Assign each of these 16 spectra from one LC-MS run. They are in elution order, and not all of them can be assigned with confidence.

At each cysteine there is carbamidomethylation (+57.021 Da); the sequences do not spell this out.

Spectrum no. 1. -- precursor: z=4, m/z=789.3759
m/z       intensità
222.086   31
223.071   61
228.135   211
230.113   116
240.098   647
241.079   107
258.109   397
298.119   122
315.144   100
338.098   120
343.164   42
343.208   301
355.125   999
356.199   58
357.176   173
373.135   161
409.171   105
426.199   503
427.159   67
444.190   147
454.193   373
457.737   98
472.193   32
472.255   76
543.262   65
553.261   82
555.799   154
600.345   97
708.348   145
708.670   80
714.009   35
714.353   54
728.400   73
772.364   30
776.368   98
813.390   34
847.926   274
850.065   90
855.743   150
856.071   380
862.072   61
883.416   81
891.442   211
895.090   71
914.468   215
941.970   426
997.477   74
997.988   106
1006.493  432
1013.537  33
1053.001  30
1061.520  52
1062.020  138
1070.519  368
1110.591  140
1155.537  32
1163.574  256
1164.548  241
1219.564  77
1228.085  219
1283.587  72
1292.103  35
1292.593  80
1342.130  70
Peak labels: 228.135 = int. VQ; 230.113 = a2+; 240.098 = b2-H2O+; 241.079 = b2-NH3+; 258.109 = b2+; 315.144 = int. WQ; 343.164 = int. QDV; 343.208 = y3+; 355.125 = b3-H2O+; 356.199 = y6-NH3++; 357.176 = int. VQE; 373.135 = b3+; 444.190 = int. QEW; 454.193 = b4-H2O+; 457.737 = y8++; 472.255 = y4+; 553.261 = b5-H2O+; 555.799 = y10++; 600.345 = y5+; 714.009 = y19+++; 728.400 = y6+; 847.926 = y15++; 891.442 = y16++; 914.468 = y8+; 941.970 = y17++; 997.477 = y18-H2O++; 997.988 = y18-NH3++; 1006.493 = y18++; 1013.537 = y9+; 1061.520 = y19-H2O++; 1062.020 = y19-H2O++ iso1; 1070.519 = y19++; 1110.591 = y10+; 1219.564 = y21-NH3++; 1228.085 = y21++; 1283.587 = y22-NH3++; 1292.103 = y22++
Possible identities:
1. EQDVVQEWQETSPSRDEPVGEQKEPAR picked at isotope +1 [likely]
2. EQDVVQ[+0.9840]EWQETSPSRDEPVGEQKEPAR [long shot]

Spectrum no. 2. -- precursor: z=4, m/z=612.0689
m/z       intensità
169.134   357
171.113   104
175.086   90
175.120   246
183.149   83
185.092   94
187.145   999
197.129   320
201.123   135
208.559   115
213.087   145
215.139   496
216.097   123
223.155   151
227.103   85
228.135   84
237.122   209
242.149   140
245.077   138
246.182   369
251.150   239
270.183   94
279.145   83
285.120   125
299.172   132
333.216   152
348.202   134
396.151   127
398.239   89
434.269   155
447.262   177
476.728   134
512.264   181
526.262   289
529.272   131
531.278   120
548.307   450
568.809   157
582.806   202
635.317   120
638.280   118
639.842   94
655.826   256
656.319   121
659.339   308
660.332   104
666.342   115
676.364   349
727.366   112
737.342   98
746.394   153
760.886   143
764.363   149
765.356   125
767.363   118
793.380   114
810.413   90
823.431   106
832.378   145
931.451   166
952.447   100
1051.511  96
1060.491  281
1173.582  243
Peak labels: 246.182 = y2+; 270.183 = b3+; 299.172 = int. GIQ; 333.216 = y3+; 398.239 = b4+; 434.269 = y4+; 526.262 = b10++; 531.278 = y5-NH3+; 548.307 = y5+; 582.806 = b11++; 659.339 = y6-NH3+; 676.364 = y6+; 746.394 = b14++; 823.431 = y7+; 1051.511 = b10+
Possible identities:
1. VGIQTDDKGHIIVDEFQNTSVK picked at isotope +2 [near certain]
PTMs: none; Bonds covered: 11 of 21

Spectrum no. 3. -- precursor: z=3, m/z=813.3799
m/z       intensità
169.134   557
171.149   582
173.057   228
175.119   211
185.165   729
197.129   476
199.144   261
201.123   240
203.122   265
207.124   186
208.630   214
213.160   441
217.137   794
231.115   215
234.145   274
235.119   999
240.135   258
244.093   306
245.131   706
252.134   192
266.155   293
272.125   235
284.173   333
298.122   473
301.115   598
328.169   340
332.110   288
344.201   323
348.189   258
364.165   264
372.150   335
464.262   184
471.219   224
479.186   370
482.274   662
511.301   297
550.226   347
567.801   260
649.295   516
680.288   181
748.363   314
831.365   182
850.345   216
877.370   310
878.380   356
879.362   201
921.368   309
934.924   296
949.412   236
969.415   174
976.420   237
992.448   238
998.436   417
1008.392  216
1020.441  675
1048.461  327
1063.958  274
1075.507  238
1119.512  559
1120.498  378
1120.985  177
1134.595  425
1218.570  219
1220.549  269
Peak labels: 175.119 = y1+; 949.412 = y25-NH3++; 1048.461 = b27++
Possible identities:
1. GRGRPPSGGGGLGGDGGGCGGGSGGGGAPR [long shot]

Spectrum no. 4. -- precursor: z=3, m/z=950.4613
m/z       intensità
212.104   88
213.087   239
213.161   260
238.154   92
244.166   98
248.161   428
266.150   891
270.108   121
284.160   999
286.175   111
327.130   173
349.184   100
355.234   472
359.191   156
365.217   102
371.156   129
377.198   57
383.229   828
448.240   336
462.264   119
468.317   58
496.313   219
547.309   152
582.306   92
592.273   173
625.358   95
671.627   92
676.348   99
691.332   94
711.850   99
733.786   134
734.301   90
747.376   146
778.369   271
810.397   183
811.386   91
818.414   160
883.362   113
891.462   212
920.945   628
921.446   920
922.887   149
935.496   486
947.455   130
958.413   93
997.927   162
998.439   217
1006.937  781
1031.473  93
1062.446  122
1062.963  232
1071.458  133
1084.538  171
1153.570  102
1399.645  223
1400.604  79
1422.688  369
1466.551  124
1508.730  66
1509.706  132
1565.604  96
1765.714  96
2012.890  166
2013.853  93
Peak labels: 213.161 = b2+; 248.161 = y2+; 266.150 = int. PSV-H2O; 284.160 = int. PSV; 286.175 = int. SVV; 359.191 = y3-H2O+; 371.156 = int. PASN[+0.9840]; 377.198 = y3+; 383.229 = int. PSVV; 448.240 = y4+; 468.317 = a5+; 496.313 = b5+; 547.309 = y5+; 625.358 = int. PSVVIE; 676.348 = y6+; 747.376 = y7+; 818.414 = y8+; 922.887 = y17++; 947.455 = y9+; 958.413 = y18++; 997.927 = y19-H2O++; 998.439 = y19-NH3++; 1006.937 = y19++; 1062.446 = y20-H2O++; 1062.963 = y20-NH3++; 1071.458 = y20++; 1084.538 = y10+; 1399.645 = y13+; 2012.890 = y19+
Possible identities:
1. VIPSVVIEPASN[+0.9840]NEGEEHEAAEVAETK [toss-up]
2. VIPSVVIEPASNN[+0.9840]EGEEHEAAEVAETK [toss-up]

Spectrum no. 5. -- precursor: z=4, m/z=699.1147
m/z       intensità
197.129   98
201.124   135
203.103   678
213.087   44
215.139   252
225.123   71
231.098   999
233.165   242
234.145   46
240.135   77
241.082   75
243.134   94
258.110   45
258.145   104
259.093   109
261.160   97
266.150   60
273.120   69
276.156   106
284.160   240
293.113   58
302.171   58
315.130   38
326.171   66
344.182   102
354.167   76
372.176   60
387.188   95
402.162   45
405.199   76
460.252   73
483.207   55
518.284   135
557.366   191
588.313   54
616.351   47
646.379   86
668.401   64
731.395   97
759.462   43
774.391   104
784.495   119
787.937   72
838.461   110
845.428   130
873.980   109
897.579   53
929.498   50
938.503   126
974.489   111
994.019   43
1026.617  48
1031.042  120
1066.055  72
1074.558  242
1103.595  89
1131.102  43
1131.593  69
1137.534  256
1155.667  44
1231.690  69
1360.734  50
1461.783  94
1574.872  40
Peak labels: 197.129 = int. TL-H2O; 201.124 = int. IS; 203.103 = y3++; 213.087 = b2-H2O+; 215.139 = int. TL; 225.123 = int. EI-H2O; 231.098 = b2+; 241.082 = int. EE-H2O; 243.134 = int. EI; 258.110 = int. QE; 258.145 = y2-H2O+; 259.093 = int. EE; 273.120 = int. SGQ; 276.156 = y2+; 284.160 = int. IST-H2O; 302.171 = int. IST; 315.130 = int. GQE; 326.171 = b3-H2O+; 344.182 = b3+; 354.167 = int. LEE-H2O; 372.176 = int. LEE; 387.188 = y3-H2O+; 402.162 = int. SGQE; 405.199 = y3+; 518.284 = y4+; 616.351 = y10++; 646.379 = y5+; 731.395 = y12++; 759.462 = y6+; 787.937 = y13++; 838.461 = y14++; 845.428 = b16++; 873.980 = y15++; 929.498 = y16-H2O++; 938.503 = y16++; 994.019 = y17-NH3++; 1031.042 = y18++; 1074.558 = y19++; 1103.595 = y9+; 1131.102 = y20++; 1231.690 = y10+; 1360.734 = y11+; 1461.783 = y12+; 1574.872 = y13+
Possible identities:
1. TEISTLSGQEATLTEKESQLKLEEK picked at isotope +1 [near certain]
PTMs: none; Bonds covered: 18 of 24

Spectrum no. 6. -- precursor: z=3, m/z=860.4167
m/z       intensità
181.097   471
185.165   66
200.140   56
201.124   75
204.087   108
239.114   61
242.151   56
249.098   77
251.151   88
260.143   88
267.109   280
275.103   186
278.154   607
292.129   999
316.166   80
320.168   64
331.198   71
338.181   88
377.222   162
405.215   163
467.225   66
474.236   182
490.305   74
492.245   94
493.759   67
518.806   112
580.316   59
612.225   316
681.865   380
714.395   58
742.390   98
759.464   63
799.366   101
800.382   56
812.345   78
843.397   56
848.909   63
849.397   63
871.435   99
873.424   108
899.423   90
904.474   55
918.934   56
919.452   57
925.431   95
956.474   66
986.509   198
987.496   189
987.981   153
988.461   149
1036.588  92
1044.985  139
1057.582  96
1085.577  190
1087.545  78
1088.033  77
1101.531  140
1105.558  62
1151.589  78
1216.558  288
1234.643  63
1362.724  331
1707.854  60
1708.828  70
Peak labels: 201.124 = int. LS; 239.114 = int. HE-CO; 242.151 = int. QL; 249.098 = int. HE-H2O; 251.151 = int. IH; 260.143 = y2-H2O+; 267.109 = int. HE; 275.103 = b2-NH3+; 278.154 = y2+; 292.129 = b2+; 338.181 = int. SIH; 377.222 = y3+; 405.215 = b3+; 467.225 = int. SIHE; 474.236 = b4-H2O+; 490.305 = y4+; 492.245 = b4+; 518.806 = y8++; 681.865 = y11++; 714.395 = a6+; 742.390 = b6+; 871.435 = b7+; 918.934 = y15++; 1036.588 = y8+; 1044.985 = b17++; 1087.545 = y18++; 1101.531 = b9+; 1216.558 = b10+; 1362.724 = y11+; 1707.854 = y14+
Possible identities:
1. YQLSIHETEDPNDNRYLLVMK picked at isotope +1 [very likely]
PTMs: none; Bonds covered: 11 of 20

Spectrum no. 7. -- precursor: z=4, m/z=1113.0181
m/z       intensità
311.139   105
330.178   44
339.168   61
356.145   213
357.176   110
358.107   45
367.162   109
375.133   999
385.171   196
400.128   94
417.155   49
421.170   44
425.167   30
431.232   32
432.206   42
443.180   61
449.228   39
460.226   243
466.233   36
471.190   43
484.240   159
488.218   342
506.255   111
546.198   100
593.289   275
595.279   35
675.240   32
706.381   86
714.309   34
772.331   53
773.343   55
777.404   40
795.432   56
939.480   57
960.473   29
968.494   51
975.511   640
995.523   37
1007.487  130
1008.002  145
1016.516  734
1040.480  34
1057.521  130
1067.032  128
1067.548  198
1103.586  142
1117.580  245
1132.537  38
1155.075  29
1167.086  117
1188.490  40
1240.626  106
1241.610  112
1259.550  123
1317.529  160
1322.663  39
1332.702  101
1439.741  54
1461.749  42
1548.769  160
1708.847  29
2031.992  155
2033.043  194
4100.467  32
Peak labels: 311.139 = int. YF; 356.145 = int. PEE; 357.176 = int. QDL; 358.107 = b3-NH3+; 375.133 = b3+; 385.171 = int. PGTE; 417.155 = int. CQQ; 421.170 = int. QEY; 431.232 = y4-H2O+; 432.206 = y4-NH3+; 449.228 = y4+; 471.190 = b4-NH3+; 484.240 = int. PGTEV; 488.218 = b4+; 506.255 = y5+; 546.198 = int. ECQQ; 593.289 = y6+; 706.381 = y7+; 714.309 = b6+; 777.404 = y8+; 939.480 = y18++; 975.511 = y10+; 1008.002 = y20-NH3++; 1016.516 = y20++; 1067.032 = y21++; 1103.586 = y11+; 1117.580 = y22++; 1167.086 = y23++; 1240.626 = y24++; 1259.550 = b11+; 1332.702 = y13+; 1461.749 = y14+; 1548.769 = y15+; 2031.992 = y20+
Possible identities:
1. MQDLPEESSLECQQEYFVTTPGTEVSETQKPTAISGSQSK picked at isotope +2 [likely]
2. MQDLPEESSLECQQ[+0.9840]EYFVTTPGTEVSETQKPTAISGSQSK picked at isotope +1 [long shot]
3. MQDLPEESSLECQ[+0.9840]QEYFVTTPGTEVSETQKPTAISGSQSK picked at isotope +1 [long shot]

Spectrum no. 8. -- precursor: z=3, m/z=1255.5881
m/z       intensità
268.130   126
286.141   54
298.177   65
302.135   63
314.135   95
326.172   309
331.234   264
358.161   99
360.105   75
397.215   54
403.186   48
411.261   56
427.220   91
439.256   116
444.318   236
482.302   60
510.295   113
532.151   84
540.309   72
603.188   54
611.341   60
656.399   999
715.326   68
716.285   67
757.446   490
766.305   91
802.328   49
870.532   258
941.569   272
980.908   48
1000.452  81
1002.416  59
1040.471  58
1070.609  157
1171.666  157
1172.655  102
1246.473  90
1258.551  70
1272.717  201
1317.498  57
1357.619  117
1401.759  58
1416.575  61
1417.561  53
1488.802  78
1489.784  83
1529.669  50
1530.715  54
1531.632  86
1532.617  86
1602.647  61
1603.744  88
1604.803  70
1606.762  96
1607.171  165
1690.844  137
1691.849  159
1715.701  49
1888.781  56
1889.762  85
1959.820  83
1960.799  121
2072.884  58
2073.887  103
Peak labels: 268.130 = int. PST-H2O; 286.141 = int. PST; 302.135 = int. TEA; 314.135 = int. EPS; 326.172 = int. PDI; 331.234 = y3+; 358.161 = b3+; 360.105 = int. DDE; 403.186 = int. LSDS; 427.220 = int. LTPD; 439.256 = int. PDIL; 444.318 = y4+; 510.295 = int. PDILA; 656.399 = y6+; 715.326 = int. PYHSMV; 757.446 = y7+; 870.532 = y8+; 941.569 = y9+; 1040.471 = b9+; 1070.609 = y10+; 1171.666 = y11+; 1258.551 = b11+; 1272.717 = y12+; 1357.619 = b12+; 1401.759 = y13+; 1488.802 = y14+; 1529.669 = b14+; 1690.844 = y16+; 1691.849 = y16+ iso1; 1888.781 = b17+; 1959.820 = b18+; 2072.884 = b19+; 2073.887 = b19+ iso1
Possible identities:
1. IDEPSTPYHSMVGDDEDALSDSETTEALTPDILAK picked at isotope +2 [near certain]
PTMs: none; Bonds covered: 19 of 34

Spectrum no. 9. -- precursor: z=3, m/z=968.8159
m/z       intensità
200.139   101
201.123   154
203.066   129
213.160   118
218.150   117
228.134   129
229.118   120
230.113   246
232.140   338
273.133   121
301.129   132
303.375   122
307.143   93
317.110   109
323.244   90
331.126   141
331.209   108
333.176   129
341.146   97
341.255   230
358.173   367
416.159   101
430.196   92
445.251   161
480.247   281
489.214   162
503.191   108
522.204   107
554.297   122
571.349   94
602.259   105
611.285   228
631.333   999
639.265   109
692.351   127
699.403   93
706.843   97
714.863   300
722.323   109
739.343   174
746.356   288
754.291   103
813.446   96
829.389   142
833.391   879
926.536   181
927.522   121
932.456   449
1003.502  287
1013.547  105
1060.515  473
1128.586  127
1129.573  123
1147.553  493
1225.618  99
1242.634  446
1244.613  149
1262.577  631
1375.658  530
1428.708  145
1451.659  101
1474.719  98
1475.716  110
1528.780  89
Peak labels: 200.139 = int. NL-CO; 201.123 = int. VT; 203.066 = int. SD; 213.160 = int. LV; 228.134 = int. NL; 229.118 = int. ID; 232.140 = y2+; 273.133 = int. NW-CO; 301.129 = int. NW; 317.110 = int. SDN; 323.244 = b3-H2O+; 331.126 = int. DSGA; 331.209 = y3+; 341.255 = b3+; 416.159 = int. DNW; 430.196 = int. NLSD; 445.251 = y4+; 503.191 = int. SDNW; 571.349 = b5+; 631.333 = y5+; 699.403 = b6+; 714.863 = b12++; 746.356 = y6+; 813.446 = b7+; 833.391 = y7+; 926.536 = b8+; 932.456 = y8+; 1003.502 = y9+; 1013.547 = b9+; 1060.515 = y10+; 1128.586 = b10+; 1147.553 = y11+; 1225.618 = b11-NH3+; 1242.634 = b11+; 1262.577 = y12+; 1375.658 = y13+; 1428.708 = b12+; 1474.719 = y14+; 1475.716 = y14+ iso1
Possible identities:
1. KLVTEQNLSDNWVIDSGAVSDWNVGR picked at isotope +2 [near certain]
PTMs: none; Bonds covered: 21 of 25

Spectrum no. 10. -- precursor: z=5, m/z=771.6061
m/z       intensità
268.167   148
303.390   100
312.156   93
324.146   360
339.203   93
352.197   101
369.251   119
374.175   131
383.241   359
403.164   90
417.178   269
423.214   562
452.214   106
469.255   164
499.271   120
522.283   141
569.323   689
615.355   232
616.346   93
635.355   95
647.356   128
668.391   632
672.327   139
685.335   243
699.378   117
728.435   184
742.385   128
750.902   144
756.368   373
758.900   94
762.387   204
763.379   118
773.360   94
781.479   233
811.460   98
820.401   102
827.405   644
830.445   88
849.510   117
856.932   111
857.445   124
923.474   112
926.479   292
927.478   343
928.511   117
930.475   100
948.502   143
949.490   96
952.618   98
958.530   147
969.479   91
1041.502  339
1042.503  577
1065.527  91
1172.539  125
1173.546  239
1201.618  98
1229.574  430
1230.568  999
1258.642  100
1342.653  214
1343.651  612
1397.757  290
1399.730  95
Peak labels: 312.156 = int. PVD; 352.197 = int. TIH; 374.175 = int. IEM; 383.241 = y3+; 417.178 = int. TEW; 423.214 = int. VWH; 522.283 = int. VWHV; 569.323 = y4+; 615.355 = b5+; 668.391 = y5+; 699.378 = y12++; 728.435 = b6+; 742.385 = b12-NH3++; 750.902 = b12++; 758.900 = y13-H2O++; 781.479 = y6+; 811.460 = b7-H2O+; 856.932 = b14++; 948.502 = y16++; 958.530 = b8+; 1201.618 = y10+; 1258.642 = b10+; 1397.757 = y12+
Possible identities:
1. KIEMLLTEWNKNPDMLFTIHPVDGTFLVWHVK picked at isotope +2 [likely]
2. KIEMLLTEWNKN[+0.9840]PDMLFTIHPVDGTFLVWHVK picked at isotope +1 [long shot]

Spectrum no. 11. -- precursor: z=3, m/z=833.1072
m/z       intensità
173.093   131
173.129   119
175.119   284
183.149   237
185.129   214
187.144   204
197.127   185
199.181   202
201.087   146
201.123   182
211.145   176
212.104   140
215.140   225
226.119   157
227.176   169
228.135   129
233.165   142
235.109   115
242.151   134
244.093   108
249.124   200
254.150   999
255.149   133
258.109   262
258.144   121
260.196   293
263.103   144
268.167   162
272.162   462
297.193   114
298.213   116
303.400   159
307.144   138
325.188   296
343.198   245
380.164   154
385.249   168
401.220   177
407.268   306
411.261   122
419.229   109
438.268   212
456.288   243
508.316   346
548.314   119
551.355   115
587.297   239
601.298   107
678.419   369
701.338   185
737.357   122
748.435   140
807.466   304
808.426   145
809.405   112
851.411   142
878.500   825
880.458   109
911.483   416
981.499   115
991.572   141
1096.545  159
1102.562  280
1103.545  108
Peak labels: 254.150 = b3-H2O+; 258.109 = int. AEG; 260.196 = y2+; 272.162 = b3+; 298.213 = int. LLA; 385.249 = b4+; 407.268 = y3+; 419.229 = int. GITF; 438.268 = b5-H2O+; 456.288 = b5+; 508.316 = y4+; 551.355 = b6-H2O+; 678.419 = y6+; 807.466 = y7+; 878.500 = y8+; 991.572 = y9+
Possible identities:
1. GTLLALTENNFDDTIAEGITFIK picked at isotope +1 [likely]
2. GTLLALTENN[+0.9840]FDDTIAEGITFIK [long shot]
3. GTLLALTEN[+0.9840]NFDDTIAEGITFIK [long shot]

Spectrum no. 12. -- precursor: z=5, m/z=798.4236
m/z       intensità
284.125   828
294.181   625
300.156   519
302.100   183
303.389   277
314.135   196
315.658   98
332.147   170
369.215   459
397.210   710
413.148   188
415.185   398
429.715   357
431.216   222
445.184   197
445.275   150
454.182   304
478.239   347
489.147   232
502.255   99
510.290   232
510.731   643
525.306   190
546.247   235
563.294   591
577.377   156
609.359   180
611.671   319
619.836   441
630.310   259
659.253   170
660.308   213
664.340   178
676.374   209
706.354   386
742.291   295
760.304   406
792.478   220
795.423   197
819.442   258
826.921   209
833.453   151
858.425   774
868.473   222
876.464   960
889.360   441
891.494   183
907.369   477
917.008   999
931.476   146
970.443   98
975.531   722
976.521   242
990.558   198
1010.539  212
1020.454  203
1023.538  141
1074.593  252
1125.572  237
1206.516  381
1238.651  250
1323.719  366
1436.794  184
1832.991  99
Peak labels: 284.125 = int. PAD; 294.181 = y2+; 300.156 = int. LDA; 302.100 = int. DAD; 314.135 = b3-H2O+; 315.658 = b6++; 332.147 = b3+; 397.210 = int. PADI; 415.185 = int. LDAD; 429.715 = b8++; 431.216 = b4+; 478.239 = b9++; 502.255 = b5+; 510.290 = int. PADII; 563.294 = b11++; 577.377 = y5+; 609.359 = int. PLGILD; 611.671 = y17+++; 619.836 = b12++; 630.310 = b6+; 676.374 = b13++; 826.921 = b16++; 858.425 = b8+; 868.473 = y16++; 917.008 = y17++; 1125.572 = b11+; 1238.651 = b12+; 1323.719 = y12+; 1436.794 = y13+; 1832.991 = y17+
Possible identities:
1. GHHVAQLDPLGILDADLDSSVPADIISSTDKLDLAVFK picked at isotope +2 [very likely]
PTMs: none; Bonds covered: 16 of 37

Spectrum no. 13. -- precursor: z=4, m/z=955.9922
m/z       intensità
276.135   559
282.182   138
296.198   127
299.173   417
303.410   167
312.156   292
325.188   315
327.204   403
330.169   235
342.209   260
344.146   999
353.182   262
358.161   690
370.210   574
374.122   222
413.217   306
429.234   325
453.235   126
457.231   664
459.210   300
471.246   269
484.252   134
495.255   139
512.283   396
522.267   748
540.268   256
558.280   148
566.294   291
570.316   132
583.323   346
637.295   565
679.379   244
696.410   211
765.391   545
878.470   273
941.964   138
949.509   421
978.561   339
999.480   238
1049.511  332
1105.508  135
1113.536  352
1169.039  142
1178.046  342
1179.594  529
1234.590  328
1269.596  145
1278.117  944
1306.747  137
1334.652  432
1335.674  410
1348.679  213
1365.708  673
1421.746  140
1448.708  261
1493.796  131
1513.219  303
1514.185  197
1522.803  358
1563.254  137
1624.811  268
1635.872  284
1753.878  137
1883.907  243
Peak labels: 299.173 = int. LNA; 327.204 = b3+; 344.146 = int. VED; 358.161 = int. EDI; 370.210 = int. LNAA; 374.122 = int. DEE; 413.217 = int. NLNA; 429.234 = int. DIIS; 457.231 = int. LVED; 459.210 = int. SLEE; 471.246 = int. EDII; 495.255 = b5-NH3+; 512.283 = b5+; 522.267 = y4+; 566.294 = b6-NH3+; 583.323 = b6+; 637.295 = y5+; 679.379 = b7-NH3+; 696.410 = b7+; 765.391 = y6+; 878.470 = y7+; 941.964 = y16++; 949.509 = y8+; 999.480 = y17++; 1113.536 = y19++; 1169.039 = y20-H2O++; 1178.046 = y20++; 1179.594 = y10+; 1234.590 = y21++; 1269.596 = y22-NH3++; 1278.117 = y22++; 1334.652 = y23++; 1348.679 = y12-NH3+; 1365.708 = y12+; 1448.708 = y25++; 1493.796 = y13+; 1513.219 = y26++; 1753.878 = y15+
Possible identities:
1. VNLNAALVEDIISLEEVDEEMKSVTEALKDNFNK picked at isotope +1 [near certain]
PTMs: none; Bonds covered: 22 of 33

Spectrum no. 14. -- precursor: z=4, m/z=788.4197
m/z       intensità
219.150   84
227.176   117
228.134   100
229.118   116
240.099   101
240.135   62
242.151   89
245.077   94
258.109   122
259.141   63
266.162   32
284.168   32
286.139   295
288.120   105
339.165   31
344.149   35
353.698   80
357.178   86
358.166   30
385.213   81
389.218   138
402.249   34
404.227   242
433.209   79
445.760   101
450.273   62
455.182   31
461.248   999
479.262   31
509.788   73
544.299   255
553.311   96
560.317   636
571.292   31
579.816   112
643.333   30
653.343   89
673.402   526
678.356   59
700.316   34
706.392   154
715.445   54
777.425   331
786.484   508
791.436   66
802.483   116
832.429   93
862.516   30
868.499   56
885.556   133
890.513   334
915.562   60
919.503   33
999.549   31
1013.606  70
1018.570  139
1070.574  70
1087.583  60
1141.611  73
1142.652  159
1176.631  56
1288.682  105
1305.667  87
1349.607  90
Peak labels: 227.176 = int. IL; 228.134 = int. VQ; 229.118 = int. LD; 240.099 = int. EQ-H2O; 242.151 = int. LQ; 245.077 = int. DE; 258.109 = int. EQ; 259.141 = y2-NH3+; 288.120 = int. SAE; 339.165 = int. VEQ-H2O; 357.178 = int. VEQ; 404.227 = y4+; 450.273 = b5+; 461.248 = y5+; 479.262 = int. PGPVQ; 560.317 = y6+; 673.402 = y7+; 706.392 = b7+; 777.425 = b8+; 786.484 = y8+; 791.436 = y15-NH3++; 862.516 = a9+; 885.556 = y9+; 890.513 = b9+; 1013.606 = y10+; 1018.570 = b10+; 1087.583 = b11-H2O+; 1142.652 = y11+; 1176.631 = b12+; 1305.667 = b13+
Possible identities:
1. VPGPVQQALQSAEMNLDEVEQVILVGGATR picked at isotope +2 [very likely]
PTMs: none; Bonds covered: 15 of 29

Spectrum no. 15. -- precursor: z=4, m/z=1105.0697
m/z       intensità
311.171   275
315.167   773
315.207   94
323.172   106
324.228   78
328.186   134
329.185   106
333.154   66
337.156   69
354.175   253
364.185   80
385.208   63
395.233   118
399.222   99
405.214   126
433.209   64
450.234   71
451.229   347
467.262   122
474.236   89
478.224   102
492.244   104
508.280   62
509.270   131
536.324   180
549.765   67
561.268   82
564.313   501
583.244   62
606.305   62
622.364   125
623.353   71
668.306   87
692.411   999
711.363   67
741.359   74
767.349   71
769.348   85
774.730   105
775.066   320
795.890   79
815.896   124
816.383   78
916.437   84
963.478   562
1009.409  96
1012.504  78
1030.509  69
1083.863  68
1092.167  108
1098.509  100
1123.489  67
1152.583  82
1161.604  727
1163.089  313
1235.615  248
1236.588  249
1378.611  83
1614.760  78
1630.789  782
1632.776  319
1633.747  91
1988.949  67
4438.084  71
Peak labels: 311.171 = int. LQS-H2O; 315.167 = b3+; 323.172 = int. PPQ; 329.185 = int. LQS; 354.175 = int. PQQ; 364.185 = int. SLY; 395.233 = y3+; 405.214 = int. LYQ; 450.234 = a4+; 451.229 = int. PPQQ; 467.262 = int. PQQL; 478.224 = b4+; 492.244 = y4-NH3+; 508.280 = int. PPAEL; 509.270 = y4+; 564.313 = int. PPQQL; 622.364 = y5+; 668.306 = int. PPAELC; 692.411 = int. PPQQLK; 741.359 = a6+; 769.348 = b6+; 774.730 = y20+++; 775.066 = y20+++ iso1; 815.896 = y14++; 916.437 = b7+; 963.478 = y8+; 1098.509 = b9-H2O+; 1123.489 = y9+; 1152.583 = y20-H2O++; 1161.604 = y20++; 1236.588 = y10+; 1630.789 = y14+
Possible identities:
1. NSLYQYFLSYLQSLLLFPPQQLKPPAELCPEDINTFK picked at isotope +2 [likely]
2. NSLYQYFLSYLQ[+0.9840]SLLLFPPQQLKPPAELCPEDINTFK picked at isotope +1 [long shot]

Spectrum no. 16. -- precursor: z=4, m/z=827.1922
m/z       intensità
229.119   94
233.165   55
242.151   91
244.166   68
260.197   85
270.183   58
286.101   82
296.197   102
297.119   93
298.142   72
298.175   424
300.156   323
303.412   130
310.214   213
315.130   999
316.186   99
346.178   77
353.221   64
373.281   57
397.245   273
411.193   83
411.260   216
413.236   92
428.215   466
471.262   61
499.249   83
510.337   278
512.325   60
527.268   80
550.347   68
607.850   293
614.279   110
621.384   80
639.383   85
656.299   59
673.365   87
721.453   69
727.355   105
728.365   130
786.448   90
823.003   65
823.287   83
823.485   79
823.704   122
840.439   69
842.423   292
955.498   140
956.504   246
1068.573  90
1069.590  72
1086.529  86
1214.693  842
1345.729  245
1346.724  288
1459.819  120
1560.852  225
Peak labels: 229.119 = int. DI; 242.151 = int. QI; 260.197 = y2+; 297.119 = b3-H2O+; 298.175 = int. TIT-H2O; 300.156 = int. IAD; 315.130 = b3+; 316.186 = int. TIT; 346.178 = int. TIM; 373.281 = y3+; 411.193 = b4-NH3+; 428.215 = b4+; 499.249 = b5+; 510.337 = y4+; 607.850 = y10++; 614.279 = b6+; 639.383 = y5+; 673.365 = y11++; 727.355 = b7+; 728.365 = b7+ iso1; 786.448 = y6+; 840.439 = b8+; 1214.693 = y10+; 1345.729 = y11+; 1346.724 = y11+ iso1
Possible identities:
1. DAQIADILSTSESVVTITIMPAFIFEHIIK picked at isotope +3 [very likely]
PTMs: none; Bonds covered: 13 of 29

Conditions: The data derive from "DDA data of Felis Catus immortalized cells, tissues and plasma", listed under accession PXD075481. Organism: Felis catus. Resource study building a PeptideAtlas of the domestic cat proteome from immortalized feline cell lines, several tissues and serum using DDA proteomics. Tissues come from a single healthy cat, acquired as technical replicate runs; the aim is identification coverage, not comparison between groups. Tissue homogenized in 8 M urea, reduced (TCEP), alkylated (iodoacetamide), trypsin digested, C18 cleaned; nanoLC DDA on Q Exactive HF, mostly 4 h gradients, three replicate runs per tissue. Peptides were produced with trypsin as the protease. Which instrument and fragmentation? Q Exactive HF and HCD.